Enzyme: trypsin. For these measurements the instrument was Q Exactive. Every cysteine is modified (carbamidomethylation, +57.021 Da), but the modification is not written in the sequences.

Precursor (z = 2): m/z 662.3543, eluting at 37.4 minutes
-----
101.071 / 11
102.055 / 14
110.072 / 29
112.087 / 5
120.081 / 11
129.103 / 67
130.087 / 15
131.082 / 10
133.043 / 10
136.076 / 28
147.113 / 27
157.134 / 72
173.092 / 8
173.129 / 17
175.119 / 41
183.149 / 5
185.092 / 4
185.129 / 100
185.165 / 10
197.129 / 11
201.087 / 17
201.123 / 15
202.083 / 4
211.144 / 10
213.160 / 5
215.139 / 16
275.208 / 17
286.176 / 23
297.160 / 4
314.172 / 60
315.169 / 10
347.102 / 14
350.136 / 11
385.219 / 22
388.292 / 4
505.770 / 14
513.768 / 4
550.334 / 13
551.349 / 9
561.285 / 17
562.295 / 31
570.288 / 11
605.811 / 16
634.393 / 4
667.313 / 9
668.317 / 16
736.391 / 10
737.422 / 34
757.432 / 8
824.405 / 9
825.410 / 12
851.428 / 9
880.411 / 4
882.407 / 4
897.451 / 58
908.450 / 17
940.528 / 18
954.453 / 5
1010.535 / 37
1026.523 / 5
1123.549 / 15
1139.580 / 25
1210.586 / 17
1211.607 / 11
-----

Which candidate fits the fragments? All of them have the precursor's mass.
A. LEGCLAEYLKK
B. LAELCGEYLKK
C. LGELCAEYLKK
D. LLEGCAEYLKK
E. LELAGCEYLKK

LAELCGEYLKK (B). Count of matched b and y ions: 5 for A, 13 for B, 5 for C, 5 for D and 6 for E.

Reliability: confident, 99%
Interpreted peaks: 102.06 [immonium E] | 129.10 [y1-H2O] | 130.09 [y1-NH3] | 133.04 [immonium C(cam)] | 136.08 [immonium Y] | 147.11 [y1] | 157.13 [a2] | 173.09 [internal AE-CO] | 185.13 [b2] | 201.09 [internal AE] | 275.21 [y2] | 286.18 [a3] | 314.17 [b3] | 347.10 [internal CGE] | 350.14 [internal GEY] | 388.29 [y3] | 505.77 [y8^2] | 551.35 [y4] | 561.29 [y9-H2O^2] | 570.29 [y9^2] | 605.81 [y10^2] | 737.42 [y6] | 897.45 [y7] | 1010.54 [y8] | 1139.58 [y9]